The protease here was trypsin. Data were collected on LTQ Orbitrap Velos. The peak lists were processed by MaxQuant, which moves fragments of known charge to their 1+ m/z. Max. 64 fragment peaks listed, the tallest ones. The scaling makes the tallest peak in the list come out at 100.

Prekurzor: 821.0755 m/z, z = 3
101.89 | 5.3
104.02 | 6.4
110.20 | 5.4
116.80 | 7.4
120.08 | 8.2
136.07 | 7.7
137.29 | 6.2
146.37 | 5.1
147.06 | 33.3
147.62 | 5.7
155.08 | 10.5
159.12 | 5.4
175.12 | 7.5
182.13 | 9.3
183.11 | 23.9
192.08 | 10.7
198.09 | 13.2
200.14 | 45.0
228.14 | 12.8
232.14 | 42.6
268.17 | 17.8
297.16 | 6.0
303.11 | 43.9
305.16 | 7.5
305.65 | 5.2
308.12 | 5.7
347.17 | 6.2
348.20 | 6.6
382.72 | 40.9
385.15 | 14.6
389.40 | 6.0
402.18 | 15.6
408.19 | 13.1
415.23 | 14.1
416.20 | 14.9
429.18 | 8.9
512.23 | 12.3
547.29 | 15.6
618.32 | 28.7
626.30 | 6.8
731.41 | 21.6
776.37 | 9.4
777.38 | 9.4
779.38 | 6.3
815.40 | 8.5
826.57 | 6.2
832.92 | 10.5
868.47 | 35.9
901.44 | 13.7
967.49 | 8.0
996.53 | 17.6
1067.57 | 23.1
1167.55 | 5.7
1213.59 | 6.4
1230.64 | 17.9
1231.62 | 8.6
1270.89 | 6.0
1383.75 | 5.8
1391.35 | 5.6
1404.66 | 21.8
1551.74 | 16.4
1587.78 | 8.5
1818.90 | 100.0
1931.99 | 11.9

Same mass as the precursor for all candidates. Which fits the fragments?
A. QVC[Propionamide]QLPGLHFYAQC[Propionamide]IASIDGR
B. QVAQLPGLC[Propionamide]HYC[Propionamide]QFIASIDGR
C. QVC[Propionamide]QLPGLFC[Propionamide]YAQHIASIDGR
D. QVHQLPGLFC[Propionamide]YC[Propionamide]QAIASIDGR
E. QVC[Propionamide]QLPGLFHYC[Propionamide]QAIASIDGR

C fits best.

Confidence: confident
Peak labels:
1818.90 → y16
200.14 → a2
303.11 → internal C[Propionamide]Q
232.14 → y2
868.47 → y8
618.32 → y6
1067.57 → y10
1404.66 → y12
731.41 → y7
1230.64 → y11
268.17 → internal LPG
996.53 → y9
1551.74 → y13
547.29 → y5
402.18 → b3
416.20 → internal C[Propionamide]QL
385.15 → b3-NH3
415.23 → internal PGLF
901.44 → y16-NH3 2+
228.14 → b2
512.23 → b4-H2O
1931.99 → y17
155.08 → internal PG
832.92 → y14 2+
776.37 → y13 2+
1231.62 → b10
815.40 → precursor-NH3 3+
120.08 → immonium F
136.07 → immonium Y
175.12 → y1
626.30 → b5-NH3
1213.59 → b10-H2O
779.38 → b7-H2O
347.17 → y3